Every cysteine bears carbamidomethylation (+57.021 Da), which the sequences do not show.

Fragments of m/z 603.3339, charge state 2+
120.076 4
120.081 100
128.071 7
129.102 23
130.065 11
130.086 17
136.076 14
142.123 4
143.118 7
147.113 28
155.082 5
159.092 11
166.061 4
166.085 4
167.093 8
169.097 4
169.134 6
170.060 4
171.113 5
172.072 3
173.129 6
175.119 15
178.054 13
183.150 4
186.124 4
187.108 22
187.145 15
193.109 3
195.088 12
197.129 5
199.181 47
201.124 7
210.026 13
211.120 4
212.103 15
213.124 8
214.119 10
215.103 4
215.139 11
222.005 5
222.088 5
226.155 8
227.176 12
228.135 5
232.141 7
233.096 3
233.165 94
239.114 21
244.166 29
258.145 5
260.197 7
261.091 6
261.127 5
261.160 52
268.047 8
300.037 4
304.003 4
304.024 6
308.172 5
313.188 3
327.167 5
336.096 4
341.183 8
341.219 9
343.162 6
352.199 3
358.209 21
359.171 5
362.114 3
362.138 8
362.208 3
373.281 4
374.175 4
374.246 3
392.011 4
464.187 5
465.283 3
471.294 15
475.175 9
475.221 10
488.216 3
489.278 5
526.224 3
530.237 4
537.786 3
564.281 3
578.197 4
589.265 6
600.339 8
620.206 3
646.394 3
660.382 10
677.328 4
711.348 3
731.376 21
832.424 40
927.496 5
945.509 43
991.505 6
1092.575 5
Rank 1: LFLTMEINPK 99%
Chemical formula: C56H92N12O15S
Precursor error: +0.6 ppm
Explained intensity: 56%
Backbone bonds with an ion: 9 of 9
Organism: Homo sapiens
Measured neutral mass: 1204.653 Da
Order not shown by the fragments: none
Fragment assignments:
m/z 147.113: y1
m/z 244.166: y2
m/z 358.209: y3
m/z 471.294: y4
m/z 600.339: y5
m/z 731.376: y6
m/z 832.424: y7
m/z 945.509: y8
m/z 1092.575: y9
m/z 261.160: b2
m/z 374.246: b3
m/z 129.102: y1-H2O
m/z 130.086: y1-NH3
m/z 226.155: y2-H2O
m/z 341.183: y3-NH3
m/z 927.496: y8-H2O
m/z 537.786: y9-H2O++
m/z 233.165: a2
m/z 187.145: int(LT-CO)
m/z 197.129: int(LT-H2O)
m/z 212.103: int(NP)
m/z 215.139: int(LT)
m/z 228.135: int(IN)
m/z 233.096: int(TM)
m/z 261.091: int(ME)
m/z 362.138: int(TME)
m/z 362.208: int(FLT)
m/z 374.175: int(MEI)
m/z 475.221: int(LTME)
m/z 488.216: int(MEIN)
m/z 120.081: Imm-F

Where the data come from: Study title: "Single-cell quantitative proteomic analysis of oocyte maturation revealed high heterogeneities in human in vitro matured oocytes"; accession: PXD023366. Sample origin: Homo sapiens. Single oocytes lysed in RapiGest, reduced with DTT, alkylated with iodoacetamide, digested with trypsin, desalted on StageTips; label-free LC-MS/MS on a Q Exactive HF. The digestion used trypsin. MS/MS on Q Exactive HF, fragmentation by HCD.